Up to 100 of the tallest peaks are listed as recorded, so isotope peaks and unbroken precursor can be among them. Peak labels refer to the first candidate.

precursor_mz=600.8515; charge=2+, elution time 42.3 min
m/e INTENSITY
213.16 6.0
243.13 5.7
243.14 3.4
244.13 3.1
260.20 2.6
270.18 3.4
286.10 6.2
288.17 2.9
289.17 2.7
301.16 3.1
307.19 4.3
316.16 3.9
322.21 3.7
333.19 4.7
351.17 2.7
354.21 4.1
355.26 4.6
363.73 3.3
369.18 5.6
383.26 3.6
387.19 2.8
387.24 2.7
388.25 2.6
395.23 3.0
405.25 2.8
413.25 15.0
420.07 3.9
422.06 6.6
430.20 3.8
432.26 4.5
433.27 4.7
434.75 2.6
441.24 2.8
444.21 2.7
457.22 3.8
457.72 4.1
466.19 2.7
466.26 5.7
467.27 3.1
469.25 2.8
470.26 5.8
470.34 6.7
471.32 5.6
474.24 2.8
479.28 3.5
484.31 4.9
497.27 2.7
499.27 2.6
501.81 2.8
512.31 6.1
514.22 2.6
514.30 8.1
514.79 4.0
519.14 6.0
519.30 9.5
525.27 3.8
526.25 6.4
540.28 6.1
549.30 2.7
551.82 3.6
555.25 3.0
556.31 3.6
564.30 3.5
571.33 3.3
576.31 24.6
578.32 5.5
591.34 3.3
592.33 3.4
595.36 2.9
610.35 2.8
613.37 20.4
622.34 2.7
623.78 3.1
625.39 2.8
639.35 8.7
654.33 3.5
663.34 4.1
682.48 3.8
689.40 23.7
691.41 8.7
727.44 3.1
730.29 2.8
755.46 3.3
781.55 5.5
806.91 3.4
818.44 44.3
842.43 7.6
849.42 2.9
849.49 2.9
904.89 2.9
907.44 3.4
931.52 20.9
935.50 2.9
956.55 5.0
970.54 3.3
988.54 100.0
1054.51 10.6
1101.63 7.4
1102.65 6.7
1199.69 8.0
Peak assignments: 333.19 (y2), 432.26 (y3), 519.30 (y4), 576.31 (y5), 689.40 (y6), 818.44 (y7), 931.52 (y8), 466.26 (y8^2), 988.54 (y9), 1101.63 (y10), 213.16 (b2), 270.18 (b3), 383.26 (b4), 512.31 (b5), 625.39 (b6), 316.16 (y2-NH3), 970.54 (y9-H2O), 484.31 (a5), 592.33 (precursor-NH3^2), 244.13 (int(GSV)), 387.19 (int(ELGS))
Likeliest peptide: VIGLELGSVWK
Conf.: 0.99
Mods: none
Chemical formula: C57H93N13O15
Mass error: -2.5 ppm
Share of listed intensity explained: 45%
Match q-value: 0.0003
Protein's organism: Caulobacter vibrioides
Measured neutral mass: 1199.688 Da
Cleavage: one end was not made by the enzyme

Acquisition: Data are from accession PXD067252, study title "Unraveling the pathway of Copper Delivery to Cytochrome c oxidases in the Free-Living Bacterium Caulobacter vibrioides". Organism of origin: Caulobacter vibrioides NA1000. Sample conditions: strain: NA1000; material: whole cells. Peptides were produced with trypsin as the protease. Source instrument: timsTOF Pro.